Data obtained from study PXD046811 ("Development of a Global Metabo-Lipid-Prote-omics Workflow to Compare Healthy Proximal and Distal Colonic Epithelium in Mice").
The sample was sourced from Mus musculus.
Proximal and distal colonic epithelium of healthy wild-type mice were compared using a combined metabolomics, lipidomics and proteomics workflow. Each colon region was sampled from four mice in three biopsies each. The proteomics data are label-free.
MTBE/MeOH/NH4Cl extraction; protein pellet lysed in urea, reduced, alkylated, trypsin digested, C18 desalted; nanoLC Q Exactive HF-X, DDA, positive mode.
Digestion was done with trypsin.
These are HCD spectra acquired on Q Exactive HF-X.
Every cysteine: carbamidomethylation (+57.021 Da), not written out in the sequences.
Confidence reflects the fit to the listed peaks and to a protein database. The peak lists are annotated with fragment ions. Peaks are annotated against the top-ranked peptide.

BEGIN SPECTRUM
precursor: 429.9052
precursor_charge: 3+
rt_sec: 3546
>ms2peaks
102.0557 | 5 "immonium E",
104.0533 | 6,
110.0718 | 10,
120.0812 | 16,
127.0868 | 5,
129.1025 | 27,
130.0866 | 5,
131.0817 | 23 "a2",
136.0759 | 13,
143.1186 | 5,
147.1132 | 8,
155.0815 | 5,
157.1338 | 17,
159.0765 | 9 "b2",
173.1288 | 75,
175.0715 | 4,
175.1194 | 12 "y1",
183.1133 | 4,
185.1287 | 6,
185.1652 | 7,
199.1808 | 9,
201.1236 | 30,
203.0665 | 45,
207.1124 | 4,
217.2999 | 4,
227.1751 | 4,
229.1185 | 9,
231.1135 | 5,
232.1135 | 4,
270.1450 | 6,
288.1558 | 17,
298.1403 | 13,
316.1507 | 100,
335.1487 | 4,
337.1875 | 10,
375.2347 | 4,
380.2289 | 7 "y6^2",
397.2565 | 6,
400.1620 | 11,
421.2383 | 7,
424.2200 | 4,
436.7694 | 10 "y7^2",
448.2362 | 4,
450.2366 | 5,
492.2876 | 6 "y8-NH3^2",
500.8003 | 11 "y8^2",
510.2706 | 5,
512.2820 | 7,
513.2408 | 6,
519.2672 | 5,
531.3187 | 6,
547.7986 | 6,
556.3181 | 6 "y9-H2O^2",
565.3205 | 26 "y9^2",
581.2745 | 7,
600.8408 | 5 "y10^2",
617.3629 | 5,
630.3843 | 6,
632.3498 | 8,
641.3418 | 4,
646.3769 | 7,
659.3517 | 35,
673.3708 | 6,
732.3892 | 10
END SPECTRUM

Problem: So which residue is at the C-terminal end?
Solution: That is arginine (R).

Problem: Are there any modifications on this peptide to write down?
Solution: No, none to report.

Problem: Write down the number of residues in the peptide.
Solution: Its length is 11 residues.

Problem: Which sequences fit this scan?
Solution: {"SAEQIVESIRR": "99%"}

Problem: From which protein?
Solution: Protein SCO2 homolog, mitochondrial (Sco2, Q8VCL2), residues 235 to 245.

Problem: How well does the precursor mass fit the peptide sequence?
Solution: The mass error is -0.4 ppm, as the calculated m/z is 429.9054.

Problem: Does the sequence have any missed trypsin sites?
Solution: 1; cleavage was missed after R10.